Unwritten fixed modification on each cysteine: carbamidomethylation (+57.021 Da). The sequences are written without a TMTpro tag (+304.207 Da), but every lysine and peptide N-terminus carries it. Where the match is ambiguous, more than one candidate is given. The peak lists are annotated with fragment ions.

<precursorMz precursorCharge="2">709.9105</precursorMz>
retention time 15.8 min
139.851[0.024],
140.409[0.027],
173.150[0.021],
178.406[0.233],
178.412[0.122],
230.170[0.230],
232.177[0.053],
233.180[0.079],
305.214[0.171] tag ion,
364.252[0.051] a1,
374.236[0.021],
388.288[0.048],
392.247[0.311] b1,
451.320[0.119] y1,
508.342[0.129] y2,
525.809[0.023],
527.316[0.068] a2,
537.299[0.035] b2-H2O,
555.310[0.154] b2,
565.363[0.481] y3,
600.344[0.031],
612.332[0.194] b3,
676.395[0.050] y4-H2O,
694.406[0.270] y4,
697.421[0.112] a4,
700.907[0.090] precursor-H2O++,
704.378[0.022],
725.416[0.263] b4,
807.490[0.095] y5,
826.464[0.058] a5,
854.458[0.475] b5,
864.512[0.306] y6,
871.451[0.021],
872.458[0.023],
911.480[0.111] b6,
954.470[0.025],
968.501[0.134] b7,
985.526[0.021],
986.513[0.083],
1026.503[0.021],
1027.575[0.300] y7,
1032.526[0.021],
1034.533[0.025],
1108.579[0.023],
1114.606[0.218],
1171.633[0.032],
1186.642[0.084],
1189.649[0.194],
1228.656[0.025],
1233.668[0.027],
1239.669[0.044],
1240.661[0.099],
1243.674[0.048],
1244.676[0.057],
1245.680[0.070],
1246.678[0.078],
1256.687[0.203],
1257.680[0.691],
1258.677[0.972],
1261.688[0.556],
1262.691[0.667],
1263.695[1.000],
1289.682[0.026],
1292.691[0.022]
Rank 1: SYGLEGGK [99%]
Modifications: only the fixed ones; Molecular formula: C51[13C]14H105N11[15N]4O19; Mass error: +0.2 ppm; Bonds covered: 7 of 7; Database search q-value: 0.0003; Species: Homo sapiens; Observed mass: 1417.806 Da; Peptide ends: one end was not made by the enzyme; Order not fixed by the main ion series: none

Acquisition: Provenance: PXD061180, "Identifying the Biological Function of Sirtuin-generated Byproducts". The sample under study is from Homo sapiens. Sample details: strain: HCT116; material: cell lysate; extract: soluble fraction after 48-58 °C heat gradient; multiplexed treatments: water control, O-acetyl-ADP-ribose, ADP-ribose, nicotinamide, NAD, AMP (1 mM each). The proteins had been digested by trypsin. MS/MS on Orbitrap Fusion Lumos, fragmentation by HCD.